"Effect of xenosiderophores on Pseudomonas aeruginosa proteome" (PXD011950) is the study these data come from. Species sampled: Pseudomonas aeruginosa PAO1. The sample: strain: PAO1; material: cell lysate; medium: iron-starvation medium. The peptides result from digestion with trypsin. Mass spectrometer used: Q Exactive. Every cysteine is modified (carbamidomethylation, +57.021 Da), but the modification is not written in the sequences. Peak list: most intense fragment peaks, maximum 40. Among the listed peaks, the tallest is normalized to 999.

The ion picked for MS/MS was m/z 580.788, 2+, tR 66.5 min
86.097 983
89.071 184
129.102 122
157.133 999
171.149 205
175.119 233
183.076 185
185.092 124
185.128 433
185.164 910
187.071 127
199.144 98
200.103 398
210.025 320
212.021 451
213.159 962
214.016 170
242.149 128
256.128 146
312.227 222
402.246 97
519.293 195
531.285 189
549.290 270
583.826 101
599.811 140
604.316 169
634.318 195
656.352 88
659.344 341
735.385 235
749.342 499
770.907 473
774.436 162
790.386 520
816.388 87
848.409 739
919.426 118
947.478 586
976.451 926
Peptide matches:
1. ALGEMQENLR	0.99
Protein: Probable chemotaxis transducer (PA2573, Q9I0R3)
Residues: 245-254
Taxon: Pseudomonas aeruginosa
Measured neutral mass: 1159.561 Da
Residues whose order the peaks leave open: A1-L2, N8-L9
Peaks accounted for: imm(L/I) = 86.097 | a2 = 157.133 | y1 = 175.119 | b2 = 185.128 | b3 = 242.149 | y3 = 402.246 | y4 = 531.285 | y5 = 659.344 | y6 = 790.386 | y7 = 919.426 | y8 = 976.451